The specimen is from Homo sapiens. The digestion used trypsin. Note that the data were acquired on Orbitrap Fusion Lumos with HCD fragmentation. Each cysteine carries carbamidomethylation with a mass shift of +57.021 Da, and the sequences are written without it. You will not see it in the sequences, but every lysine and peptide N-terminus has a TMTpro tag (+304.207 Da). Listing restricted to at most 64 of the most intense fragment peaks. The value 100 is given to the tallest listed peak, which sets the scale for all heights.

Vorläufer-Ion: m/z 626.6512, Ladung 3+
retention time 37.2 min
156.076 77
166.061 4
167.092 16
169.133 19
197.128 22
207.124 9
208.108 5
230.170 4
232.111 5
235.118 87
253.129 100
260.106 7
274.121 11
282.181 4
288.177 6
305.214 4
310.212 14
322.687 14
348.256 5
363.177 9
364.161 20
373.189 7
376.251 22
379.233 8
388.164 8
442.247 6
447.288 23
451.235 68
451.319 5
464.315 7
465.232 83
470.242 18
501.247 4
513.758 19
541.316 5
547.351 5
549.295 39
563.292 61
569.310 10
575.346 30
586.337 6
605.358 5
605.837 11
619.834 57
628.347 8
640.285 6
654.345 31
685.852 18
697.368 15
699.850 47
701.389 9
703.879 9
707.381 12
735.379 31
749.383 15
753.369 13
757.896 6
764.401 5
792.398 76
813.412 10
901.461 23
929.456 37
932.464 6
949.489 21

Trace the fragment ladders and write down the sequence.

Neutral precursor mass: 1876.932 Da, from m/z 626.6512 at charge 3+.

y ions, from the C-terminus, starting at water plus a proton (19.018):
y1 156.076: +137.058 = H
y2 253.129: +97.053 = P
y(n) 640.285: +387.156 = a stretch of undetermined residues
y(n) 753.369: +113.084 = L/I
y(n) 949.489: +196.120 = a gap (could be P + V, in either order)
Beyond the last y ion, up to the whole peptide (MH+): 928.45 = a stretch of undetermined residues

The b ladder begins at 1.007 (a proton) and is read from the N-terminus:
b1 376.251: +375.244 = A with the terminal +304.21
b2 447.288: +71.037 = A
b3 575.346: +128.058 = Q
b4 735.379: +160.033 = C(+57.02)
b5 792.398: +57.019 = G
b6 929.456: +137.058 = H

These singly charged ions give only part of the sequence: AAQCGH[196.120]L[387.156]PH. Each L may be isoleucine.

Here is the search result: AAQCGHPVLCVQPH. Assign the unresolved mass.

196.120 = PV (calculated 196.121)
387.156 = C(cam)VQ (calculated 387.158)
Total: 1876.936 Da calculated, 1876.932 Da from the precursor.

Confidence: high, 99%
Matched peaks: y(1) at 156.076; internal PV-CO at 169.133; internal PV at 197.128; internal CV-CO at 232.111; y(2)-H2O at 235.118; y(2) at 253.129; internal CV at 260.106; internal LC at 274.121; whole tag at 305.214; internal PVL at 310.212; a(1) at 348.256; y(3)-H2O at 363.177; y(3)-NH3 at 364.161; internal VLC at 373.189; b(1) at 376.251; internal CVQ at 388.164; b(2) at 447.288; b(6)^2 at 465.232; internal PVLC at 470.242; internal LCVQ at 501.247; b(7)^2 at 513.758; a(3) at 547.351; b(8)^2 at 563.292; internal PVLCV at 569.310; b(3) at 575.346; b(9)^2 at 619.834; y(5) at 640.285; internal PVLCVQ at 697.368; b(10)^2 at 699.850; a(4) at 707.381; b(4) at 735.379; b(11)^2 at 749.383; y(6) at 753.369; a(5) at 764.401; b(5) at 792.398; b(12)^2 at 813.412; a(6) at 901.461; b(6) at 929.456; y(8)-NH3 at 932.464; y(8) at 949.489